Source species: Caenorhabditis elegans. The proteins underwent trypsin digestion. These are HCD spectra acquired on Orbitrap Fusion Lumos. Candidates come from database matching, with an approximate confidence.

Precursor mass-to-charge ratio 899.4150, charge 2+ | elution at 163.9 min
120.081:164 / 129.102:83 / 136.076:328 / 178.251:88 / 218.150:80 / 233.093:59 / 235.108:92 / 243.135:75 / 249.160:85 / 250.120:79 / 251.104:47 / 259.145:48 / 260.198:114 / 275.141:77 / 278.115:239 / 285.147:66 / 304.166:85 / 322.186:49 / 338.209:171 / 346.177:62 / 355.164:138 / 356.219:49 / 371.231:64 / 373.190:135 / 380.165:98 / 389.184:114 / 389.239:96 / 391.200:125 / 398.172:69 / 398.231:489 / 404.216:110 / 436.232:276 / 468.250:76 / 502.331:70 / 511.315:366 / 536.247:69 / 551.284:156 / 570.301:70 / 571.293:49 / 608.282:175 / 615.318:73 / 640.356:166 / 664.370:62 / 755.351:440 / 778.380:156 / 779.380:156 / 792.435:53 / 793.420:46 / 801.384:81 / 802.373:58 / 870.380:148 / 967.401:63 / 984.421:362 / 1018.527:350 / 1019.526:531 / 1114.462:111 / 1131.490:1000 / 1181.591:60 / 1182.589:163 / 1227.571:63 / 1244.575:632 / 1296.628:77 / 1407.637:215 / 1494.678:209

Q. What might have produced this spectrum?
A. GVFSYIFNDFGDNFR, high, 99%

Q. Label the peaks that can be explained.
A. 1131.490 -> y9; 1244.575 -> y10; 755.351 -> y6; 984.421 -> y8; 136.076 -> immonium Y; 436.232 -> y3; 1407.637 -> y11; 1494.678 -> y12; 608.282 -> y5; 120.081 -> immonium F; 870.380 -> y7; 373.190 -> b4-H2O; 391.200 -> b4; 1114.462 -> y9-NH3; 380.165 -> internal FSY-H2O; 235.108 -> internal FS; 304.166 -> b3; 129.102 -> a2; 398.172 -> internal FSY; 536.247 -> b5-H2O; 967.401 -> y8-NH3; 233.093 -> internal SY-H2O; 322.186 -> y2; 251.104 -> internal SY